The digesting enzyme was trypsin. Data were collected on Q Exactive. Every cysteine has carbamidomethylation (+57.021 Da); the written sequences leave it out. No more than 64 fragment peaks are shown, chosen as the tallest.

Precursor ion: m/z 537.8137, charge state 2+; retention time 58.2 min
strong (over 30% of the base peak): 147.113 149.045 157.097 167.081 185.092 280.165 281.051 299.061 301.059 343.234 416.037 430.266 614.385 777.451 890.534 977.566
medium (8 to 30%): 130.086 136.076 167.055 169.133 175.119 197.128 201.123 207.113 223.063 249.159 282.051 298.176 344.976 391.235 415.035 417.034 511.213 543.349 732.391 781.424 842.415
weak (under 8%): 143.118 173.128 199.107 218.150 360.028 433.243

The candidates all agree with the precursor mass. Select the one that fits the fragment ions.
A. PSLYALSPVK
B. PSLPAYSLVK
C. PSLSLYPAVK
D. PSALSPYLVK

A. Matched b and y ions per candidate: 11 for A, 6 for B, 6 for C and 4 for D.

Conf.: 99%
Interpreted peaks:
y1 +K 147.113
y3 +PV 343.234
y4 +S 430.266
y5 +L 543.349
y6 +A 614.385
y7 +Y 777.451
y8 +L 890.534
y9 +S 977.566
b2 +PS 185.092
b3 +L 298.176
b7 732.391
y1-NH3 130.086
b2-H2O 167.081
b3-H2O 280.165
a2 157.097
int PV-CO 169.133
int SL-CO 173.128
int PV 197.128
int SL 201.123
immonium Y 136.076